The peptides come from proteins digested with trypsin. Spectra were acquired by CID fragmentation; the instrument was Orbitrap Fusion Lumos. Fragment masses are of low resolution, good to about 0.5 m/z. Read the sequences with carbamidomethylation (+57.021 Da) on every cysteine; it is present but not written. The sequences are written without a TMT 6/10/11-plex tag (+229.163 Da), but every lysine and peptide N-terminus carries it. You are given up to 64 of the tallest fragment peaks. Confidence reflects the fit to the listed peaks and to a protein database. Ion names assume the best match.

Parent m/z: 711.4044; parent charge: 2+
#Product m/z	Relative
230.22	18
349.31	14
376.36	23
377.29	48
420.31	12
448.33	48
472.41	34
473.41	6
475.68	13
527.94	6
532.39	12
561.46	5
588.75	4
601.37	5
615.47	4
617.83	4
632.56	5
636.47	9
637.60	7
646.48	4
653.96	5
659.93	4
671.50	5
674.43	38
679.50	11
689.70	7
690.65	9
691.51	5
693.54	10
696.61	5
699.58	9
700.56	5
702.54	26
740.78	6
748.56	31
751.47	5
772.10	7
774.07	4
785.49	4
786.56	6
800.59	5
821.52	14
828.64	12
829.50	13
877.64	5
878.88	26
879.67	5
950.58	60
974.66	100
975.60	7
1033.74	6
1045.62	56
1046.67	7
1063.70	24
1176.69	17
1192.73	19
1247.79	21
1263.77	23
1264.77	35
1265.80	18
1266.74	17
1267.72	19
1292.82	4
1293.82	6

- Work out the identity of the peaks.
  472.41 is y4, 601.37 is y5, 748.56 is y6, 877.64 is y7, 974.66 is y8, 1045.62 is y9, 377.29 is b1, 448.33 is b2, 674.43 is b4, 821.52 is b5, 950.58 is b6, 1063.70 is b7, 1176.69 is b8, 1247.79 is b9, 349.31 is a1, 420.31 is a2, 646.48 is a4, 702.54 is parent-H2O++, 473.41 is y4 iso1, 975.60 is y8 iso1, 1046.67 is y9 iso1

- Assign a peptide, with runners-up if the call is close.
  FAPEFELLAR
Confidence: confident, 99%
Also possible: none found

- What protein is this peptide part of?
  DnaJ homolog subfamily C member 10 (DNAJC10, Q8IXB1), residues 706 to 715.